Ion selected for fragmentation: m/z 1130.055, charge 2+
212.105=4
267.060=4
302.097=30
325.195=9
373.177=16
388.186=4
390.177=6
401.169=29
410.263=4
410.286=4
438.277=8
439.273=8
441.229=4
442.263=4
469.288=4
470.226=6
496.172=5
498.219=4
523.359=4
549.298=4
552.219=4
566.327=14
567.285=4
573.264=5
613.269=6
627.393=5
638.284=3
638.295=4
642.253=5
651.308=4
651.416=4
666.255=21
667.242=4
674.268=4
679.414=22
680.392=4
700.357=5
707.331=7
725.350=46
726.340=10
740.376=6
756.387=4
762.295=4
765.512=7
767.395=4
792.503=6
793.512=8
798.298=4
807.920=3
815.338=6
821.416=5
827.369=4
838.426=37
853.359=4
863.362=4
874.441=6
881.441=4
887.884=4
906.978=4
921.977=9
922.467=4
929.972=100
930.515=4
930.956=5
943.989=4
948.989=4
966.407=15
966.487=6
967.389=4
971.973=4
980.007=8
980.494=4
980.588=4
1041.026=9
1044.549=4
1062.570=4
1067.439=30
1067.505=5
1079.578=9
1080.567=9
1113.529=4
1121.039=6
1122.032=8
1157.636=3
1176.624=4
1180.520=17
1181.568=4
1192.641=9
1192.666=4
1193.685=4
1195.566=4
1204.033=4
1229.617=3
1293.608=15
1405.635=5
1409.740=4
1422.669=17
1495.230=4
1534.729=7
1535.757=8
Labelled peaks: {"390.177": "y3 +HAY", "666.255": "y5 +EM(+15.99)", "966.407": "y8 +NSV", "1067.439": "y9 +T", "1180.520": "y10 +I", "1293.608": "y11 +L", "1534.729": "y13 +IQ", "881.441": "y15++ +NL", "929.972": "y16++ +P", "302.097": "b3 +DDA", "401.169": "b4 +V", "498.219": "b5 +P", "725.350": "b7 +NL", "838.426": "b8 +I", "966.487": "b9 +Q", "1079.578": "b10 +L", "1192.666": "b11 +I", "1229.617": "y11-CH4SO", "638.295": "y11-H2O++", "707.331": "b7-H2O", "821.416": "b8-NH3", "470.226": "a5", "1121.039": "precursor-H2O++", "442.263": "LITN internal", "566.327": "PNLIQ internal", "679.414": "PNLIQL internal"}
Candidate: DDAVPNLIQLITNSVEM(+15.99)HAY
Estimated confidence: high, 99%
Next best: n/a
Modified residues: oxidation on M17
Chemical formula: C98H155N25O34S
Intensity explained: 54%
Taxon: Homo sapiens
Measured neutral mass: 2258.095 Da
Cleavage: one end was not made by the enzyme

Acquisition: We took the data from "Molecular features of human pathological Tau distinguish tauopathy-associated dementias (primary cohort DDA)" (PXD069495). The sample was prepared from Homo sapiens. The digest was prepared with trypsin. Recorded on timsTOF Pro.